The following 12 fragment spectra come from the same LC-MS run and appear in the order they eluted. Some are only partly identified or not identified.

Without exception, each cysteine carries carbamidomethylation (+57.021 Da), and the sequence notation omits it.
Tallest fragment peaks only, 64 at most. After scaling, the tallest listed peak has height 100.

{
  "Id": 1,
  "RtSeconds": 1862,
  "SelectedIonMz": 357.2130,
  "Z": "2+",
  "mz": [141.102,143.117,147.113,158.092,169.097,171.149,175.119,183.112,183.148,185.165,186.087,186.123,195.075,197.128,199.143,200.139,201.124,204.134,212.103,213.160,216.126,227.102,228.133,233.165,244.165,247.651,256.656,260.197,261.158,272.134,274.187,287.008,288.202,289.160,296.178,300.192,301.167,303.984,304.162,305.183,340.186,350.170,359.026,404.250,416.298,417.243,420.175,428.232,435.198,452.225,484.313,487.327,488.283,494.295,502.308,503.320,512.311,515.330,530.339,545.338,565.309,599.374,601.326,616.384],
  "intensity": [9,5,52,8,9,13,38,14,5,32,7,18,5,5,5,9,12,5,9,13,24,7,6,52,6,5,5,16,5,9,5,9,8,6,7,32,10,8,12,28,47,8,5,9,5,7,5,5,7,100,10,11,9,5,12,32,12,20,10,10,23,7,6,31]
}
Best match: none found
Precursor neutral mass: 712.411 Da

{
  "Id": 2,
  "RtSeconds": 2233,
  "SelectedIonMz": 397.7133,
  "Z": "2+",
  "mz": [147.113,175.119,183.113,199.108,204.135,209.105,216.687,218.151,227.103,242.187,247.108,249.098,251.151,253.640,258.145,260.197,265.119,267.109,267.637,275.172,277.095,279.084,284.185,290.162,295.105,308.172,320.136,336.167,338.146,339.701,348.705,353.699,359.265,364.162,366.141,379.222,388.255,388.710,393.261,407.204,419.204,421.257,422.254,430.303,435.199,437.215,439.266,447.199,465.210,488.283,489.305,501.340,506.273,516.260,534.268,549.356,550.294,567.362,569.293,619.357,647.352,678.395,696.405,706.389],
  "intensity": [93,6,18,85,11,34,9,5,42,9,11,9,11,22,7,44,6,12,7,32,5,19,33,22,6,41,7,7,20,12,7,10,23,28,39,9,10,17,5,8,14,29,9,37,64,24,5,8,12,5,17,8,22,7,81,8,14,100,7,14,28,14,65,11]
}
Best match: none found
Precursor neutral mass: 793.412 Da

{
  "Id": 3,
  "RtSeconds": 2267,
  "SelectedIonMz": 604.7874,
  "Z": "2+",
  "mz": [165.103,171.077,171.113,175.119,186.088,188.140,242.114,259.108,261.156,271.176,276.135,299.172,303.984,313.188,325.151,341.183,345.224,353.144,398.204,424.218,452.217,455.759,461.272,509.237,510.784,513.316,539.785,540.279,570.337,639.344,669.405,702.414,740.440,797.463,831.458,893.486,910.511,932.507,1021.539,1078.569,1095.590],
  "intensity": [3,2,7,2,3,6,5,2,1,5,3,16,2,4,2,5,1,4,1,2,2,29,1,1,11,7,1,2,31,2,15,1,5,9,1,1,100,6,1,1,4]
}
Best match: MMDEIQSNLK - 0.75
Precursor neutral mass: 1207.560 Da
Labelled peaks: 461.272 (y4); 702.414 (y6); 831.458 (y7)

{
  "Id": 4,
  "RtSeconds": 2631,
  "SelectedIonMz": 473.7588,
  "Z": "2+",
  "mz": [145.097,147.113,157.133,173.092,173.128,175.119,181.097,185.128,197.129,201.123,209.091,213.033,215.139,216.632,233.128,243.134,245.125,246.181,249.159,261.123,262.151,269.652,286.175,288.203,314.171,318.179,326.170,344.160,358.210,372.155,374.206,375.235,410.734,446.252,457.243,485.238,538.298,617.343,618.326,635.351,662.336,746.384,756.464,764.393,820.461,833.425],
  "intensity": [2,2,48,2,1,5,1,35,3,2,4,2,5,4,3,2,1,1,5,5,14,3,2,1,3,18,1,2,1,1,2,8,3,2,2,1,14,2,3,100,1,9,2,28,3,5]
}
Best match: LSQTARDR - 0.70 / LSEELLDK - 0.15
Precursor neutral mass: 945.503 Da
Labelled peaks (best match): 173.128 (a2); 175.119 (y1); 201.123 (b2); 446.252 (y3); 618.326 (y5); 746.384 (y6); 833.425 (y7)

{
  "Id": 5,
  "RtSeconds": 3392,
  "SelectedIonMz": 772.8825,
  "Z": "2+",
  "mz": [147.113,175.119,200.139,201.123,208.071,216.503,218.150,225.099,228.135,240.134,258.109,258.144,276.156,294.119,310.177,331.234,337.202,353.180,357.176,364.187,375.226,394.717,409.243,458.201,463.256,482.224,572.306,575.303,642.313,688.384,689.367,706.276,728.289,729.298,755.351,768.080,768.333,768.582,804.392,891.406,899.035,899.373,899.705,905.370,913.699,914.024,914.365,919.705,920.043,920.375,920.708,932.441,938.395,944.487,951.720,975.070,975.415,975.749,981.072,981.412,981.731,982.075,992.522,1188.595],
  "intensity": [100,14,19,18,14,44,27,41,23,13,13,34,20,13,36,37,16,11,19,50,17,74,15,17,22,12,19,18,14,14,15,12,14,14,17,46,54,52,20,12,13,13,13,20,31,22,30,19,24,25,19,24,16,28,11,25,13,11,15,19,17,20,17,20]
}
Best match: LQEEIDQRQEEK - 0.30
Precursor neutral mass: 1543.750 Da
Labelled peaks: 147.113 (y1); 258.144 (y2-H2O); 276.156 (y2); 353.180 (b3-H2O); 482.224 (b4-H2O); 689.367 (y5); 932.441 (y7)

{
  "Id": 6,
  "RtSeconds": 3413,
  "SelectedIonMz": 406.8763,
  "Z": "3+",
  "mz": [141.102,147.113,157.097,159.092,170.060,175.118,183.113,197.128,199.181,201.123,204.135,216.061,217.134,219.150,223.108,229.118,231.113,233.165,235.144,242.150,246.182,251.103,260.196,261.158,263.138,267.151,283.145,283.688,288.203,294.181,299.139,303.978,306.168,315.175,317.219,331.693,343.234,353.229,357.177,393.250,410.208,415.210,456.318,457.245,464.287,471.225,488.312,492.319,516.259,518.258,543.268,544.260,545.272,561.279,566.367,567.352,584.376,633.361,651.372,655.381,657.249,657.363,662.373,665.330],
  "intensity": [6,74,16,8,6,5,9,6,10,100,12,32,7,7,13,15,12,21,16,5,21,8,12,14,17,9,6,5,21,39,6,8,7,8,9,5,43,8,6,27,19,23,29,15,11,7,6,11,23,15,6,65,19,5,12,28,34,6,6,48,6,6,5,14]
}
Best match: unidentified
Precursor neutral mass: 1217.607 Da

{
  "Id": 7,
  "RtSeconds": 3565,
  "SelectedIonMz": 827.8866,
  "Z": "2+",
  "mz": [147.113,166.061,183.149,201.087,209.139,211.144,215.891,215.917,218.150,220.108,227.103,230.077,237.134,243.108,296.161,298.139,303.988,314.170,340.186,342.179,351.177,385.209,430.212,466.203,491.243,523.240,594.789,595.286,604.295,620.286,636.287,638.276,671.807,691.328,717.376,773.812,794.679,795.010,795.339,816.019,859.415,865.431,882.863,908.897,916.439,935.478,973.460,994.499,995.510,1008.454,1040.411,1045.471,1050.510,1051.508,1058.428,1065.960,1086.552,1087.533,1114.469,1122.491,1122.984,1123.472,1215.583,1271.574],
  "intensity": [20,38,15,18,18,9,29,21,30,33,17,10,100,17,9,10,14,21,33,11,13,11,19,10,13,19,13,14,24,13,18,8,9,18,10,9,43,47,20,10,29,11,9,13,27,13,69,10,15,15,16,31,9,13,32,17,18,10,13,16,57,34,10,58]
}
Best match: no peptide assigned
Precursor neutral mass: 1653.759 Da
A peptide near this m/z would explain some peaks: VHNDAQSFDYDHDAFLGAEEAK/3 at m/z 827.03, with 147.113 (y1); 218.150 (y2); 237.134 (b2); 351.177 (b3); 466.203 (b4); 604.295 (y6); 717.376 (y7); 935.478 (y9); 1050.510 (y10)

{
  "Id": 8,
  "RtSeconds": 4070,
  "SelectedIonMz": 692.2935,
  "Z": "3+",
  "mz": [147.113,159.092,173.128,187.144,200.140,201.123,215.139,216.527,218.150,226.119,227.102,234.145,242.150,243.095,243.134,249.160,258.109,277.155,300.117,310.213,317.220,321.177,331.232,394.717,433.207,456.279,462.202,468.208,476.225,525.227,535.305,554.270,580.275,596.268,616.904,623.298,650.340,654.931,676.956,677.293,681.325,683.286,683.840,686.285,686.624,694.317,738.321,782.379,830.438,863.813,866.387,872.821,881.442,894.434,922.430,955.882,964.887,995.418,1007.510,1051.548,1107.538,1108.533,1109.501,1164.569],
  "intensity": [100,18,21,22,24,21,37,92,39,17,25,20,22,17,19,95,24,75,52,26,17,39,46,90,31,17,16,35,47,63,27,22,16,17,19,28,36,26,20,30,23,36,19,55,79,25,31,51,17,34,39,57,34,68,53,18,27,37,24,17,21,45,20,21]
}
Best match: unassigned
Precursor neutral mass: 2073.859 Da

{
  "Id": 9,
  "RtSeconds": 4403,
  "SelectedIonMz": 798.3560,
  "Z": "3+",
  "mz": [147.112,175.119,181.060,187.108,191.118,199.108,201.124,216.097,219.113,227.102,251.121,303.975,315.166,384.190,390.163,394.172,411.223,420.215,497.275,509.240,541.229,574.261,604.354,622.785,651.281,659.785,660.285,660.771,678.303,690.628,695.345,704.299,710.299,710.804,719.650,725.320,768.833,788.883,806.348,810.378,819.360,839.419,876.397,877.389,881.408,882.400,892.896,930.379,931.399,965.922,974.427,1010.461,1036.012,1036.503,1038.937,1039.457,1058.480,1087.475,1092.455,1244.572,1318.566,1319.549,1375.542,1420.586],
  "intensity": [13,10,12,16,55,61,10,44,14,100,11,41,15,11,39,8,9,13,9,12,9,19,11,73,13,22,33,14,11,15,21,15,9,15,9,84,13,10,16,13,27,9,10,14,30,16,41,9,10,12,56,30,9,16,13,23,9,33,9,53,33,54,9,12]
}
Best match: none found
Precursor neutral mass: 2392.046 Da

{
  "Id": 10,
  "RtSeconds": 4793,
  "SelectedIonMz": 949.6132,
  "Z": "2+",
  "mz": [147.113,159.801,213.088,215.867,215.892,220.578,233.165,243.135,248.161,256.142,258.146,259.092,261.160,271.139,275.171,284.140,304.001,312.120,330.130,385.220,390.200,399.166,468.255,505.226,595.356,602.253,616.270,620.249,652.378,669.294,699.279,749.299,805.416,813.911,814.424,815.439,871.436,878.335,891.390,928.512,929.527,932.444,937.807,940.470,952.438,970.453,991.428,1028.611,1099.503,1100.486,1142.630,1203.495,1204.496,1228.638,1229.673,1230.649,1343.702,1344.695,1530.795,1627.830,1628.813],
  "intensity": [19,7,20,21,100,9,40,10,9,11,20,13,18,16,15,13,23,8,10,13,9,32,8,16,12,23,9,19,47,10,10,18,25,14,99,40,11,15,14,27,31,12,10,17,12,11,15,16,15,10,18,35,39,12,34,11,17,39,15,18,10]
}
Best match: none found
Precursor neutral mass: 1897.212 Da
A peptide near this m/z would explain some peaks: VGNPWDSNVLYGPLHTK/2 at m/z 948.98, with 147.113 (y1); 248.161 (y2); 271.139 (b3); 385.220 (y3); 595.356 (y5); 652.378 (y6); 815.439 (y7); 1343.702 (y12)

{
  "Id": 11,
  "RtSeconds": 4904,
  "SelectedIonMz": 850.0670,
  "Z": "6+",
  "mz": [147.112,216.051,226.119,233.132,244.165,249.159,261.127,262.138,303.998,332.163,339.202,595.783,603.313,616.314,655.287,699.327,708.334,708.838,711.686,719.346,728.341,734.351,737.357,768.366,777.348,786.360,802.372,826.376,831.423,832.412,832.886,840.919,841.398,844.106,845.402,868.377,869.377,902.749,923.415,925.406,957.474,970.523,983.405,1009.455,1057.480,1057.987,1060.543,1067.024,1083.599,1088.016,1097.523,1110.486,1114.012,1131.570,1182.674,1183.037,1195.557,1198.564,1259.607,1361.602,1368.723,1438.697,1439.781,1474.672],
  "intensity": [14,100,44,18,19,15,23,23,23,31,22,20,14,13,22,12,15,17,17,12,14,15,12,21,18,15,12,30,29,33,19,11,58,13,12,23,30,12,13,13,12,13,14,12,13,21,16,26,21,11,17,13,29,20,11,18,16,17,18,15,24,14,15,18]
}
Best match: none found
Precursor neutral mass: 5094.358 Da

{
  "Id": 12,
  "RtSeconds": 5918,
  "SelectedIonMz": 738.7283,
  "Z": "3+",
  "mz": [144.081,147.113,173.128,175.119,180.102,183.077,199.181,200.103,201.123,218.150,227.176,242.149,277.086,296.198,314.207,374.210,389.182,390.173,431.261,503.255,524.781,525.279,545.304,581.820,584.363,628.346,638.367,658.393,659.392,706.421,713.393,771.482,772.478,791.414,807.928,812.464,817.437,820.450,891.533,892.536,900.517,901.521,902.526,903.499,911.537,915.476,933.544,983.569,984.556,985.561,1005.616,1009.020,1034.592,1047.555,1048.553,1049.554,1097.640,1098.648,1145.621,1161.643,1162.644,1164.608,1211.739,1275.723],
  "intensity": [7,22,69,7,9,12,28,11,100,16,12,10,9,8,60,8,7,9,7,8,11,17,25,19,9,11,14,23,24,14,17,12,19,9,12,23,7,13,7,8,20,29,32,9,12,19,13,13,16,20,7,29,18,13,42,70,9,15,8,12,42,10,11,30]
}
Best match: AFLDFHALPYQVVEVNPVR - 0.75
Precursor neutral mass: 2213.163 Da
Labelled peaks: 175.119 (y1); 713.393 (y6); 812.464 (y7); 911.537 (y8); 915.476 (b8)

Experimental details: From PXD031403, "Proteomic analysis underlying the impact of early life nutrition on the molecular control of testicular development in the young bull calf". Species: Bos taurus. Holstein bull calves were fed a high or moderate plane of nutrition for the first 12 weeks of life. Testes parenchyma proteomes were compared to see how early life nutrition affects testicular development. The proteins had been digested by trypsin. Fragment spectra were generated by HCD and measured on Q Exactive.